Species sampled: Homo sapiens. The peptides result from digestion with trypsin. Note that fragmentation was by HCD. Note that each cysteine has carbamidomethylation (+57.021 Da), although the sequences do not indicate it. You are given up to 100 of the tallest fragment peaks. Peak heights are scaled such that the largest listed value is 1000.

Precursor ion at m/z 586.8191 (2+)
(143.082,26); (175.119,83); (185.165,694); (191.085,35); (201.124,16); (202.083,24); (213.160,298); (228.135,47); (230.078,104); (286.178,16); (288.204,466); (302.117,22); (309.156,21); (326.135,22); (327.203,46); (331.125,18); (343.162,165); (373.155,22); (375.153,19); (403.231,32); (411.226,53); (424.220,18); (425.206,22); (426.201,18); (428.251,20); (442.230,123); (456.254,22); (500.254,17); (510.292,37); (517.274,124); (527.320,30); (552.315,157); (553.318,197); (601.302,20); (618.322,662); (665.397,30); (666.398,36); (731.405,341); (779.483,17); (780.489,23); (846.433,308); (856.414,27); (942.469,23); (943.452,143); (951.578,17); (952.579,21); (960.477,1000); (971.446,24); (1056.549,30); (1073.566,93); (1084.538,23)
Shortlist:
  VLNN(+0.98)ITNDLR - secure, 99%
Calculated monoisotopic mass: 1171.6197 Da
Share of listed intensity explained: 83%
Cleavages seen: 9 of 9
Observed mass: 1171.624 Da
Order not shown by the fragments: none
Fragment ions:
ion	m/z
y1	175.12
y2	288.20
y3	403.23
y4	517.27
y5	618.32
y6	731.41
y7	846.43
y8	960.48
y9	1073.57
b2	213.16
b3	327.20
b4	442.23
y8-H2O	942.47
y8-NH3	943.45
b4-H2O	424.22
b4-NH3	425.21
a2	185.17
internal-NN(+0.98)-CO	202.08
internal-LN	228.14
internal-NN(+0.98)	230.08
internal-TND	331.13
internal-LNN(+0.98)	343.16